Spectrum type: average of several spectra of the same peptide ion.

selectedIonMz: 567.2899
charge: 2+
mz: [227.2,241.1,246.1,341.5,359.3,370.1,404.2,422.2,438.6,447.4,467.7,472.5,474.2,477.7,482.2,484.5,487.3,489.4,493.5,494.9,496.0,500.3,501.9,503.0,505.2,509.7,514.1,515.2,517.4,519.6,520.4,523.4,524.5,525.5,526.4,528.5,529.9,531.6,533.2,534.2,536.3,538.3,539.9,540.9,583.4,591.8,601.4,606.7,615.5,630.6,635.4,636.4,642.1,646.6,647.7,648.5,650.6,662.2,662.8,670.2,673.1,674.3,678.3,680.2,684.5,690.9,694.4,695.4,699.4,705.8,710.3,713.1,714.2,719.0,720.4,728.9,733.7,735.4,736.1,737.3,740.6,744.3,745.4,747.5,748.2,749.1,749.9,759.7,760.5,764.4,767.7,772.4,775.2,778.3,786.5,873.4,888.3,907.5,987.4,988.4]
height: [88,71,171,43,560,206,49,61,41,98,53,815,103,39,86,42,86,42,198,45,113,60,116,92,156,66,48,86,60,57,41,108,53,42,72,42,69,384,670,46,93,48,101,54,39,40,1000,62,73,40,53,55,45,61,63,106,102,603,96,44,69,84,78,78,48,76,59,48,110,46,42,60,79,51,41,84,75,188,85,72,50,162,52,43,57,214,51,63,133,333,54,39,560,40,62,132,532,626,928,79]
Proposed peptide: Q(pyro)EEYEIIVK (prob. 99%)
PTMs: cyclisation to pyroglutamate on Q1; Formula: C52H80N10O18; Intensity explained: 51%; Bond coverage: 7 of 8
Explained peaks: 246.1 [y2]; 359.3 [y3]; 472.5 [y4]; 601.4 [y5]; 764.4 [y6]; 447.4 [y7(2+)]; 241.1 [b2]; 370.1 [b3]; 533.2 [b4]; 662.2 [b5]; 775.2 [b6]; 888.3 [b7]; 987.4 [b8]; 583.4 [y5-18]; 515.2 [b4-18]; 505.2 [a4]; 534.2 [b4+i]; 988.4 [b8+i]

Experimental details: organism=Schizosaccharomyces pombe. Fragmentation was carried out by CID. The fragment scans are low resolution (about ±0.5 m/z).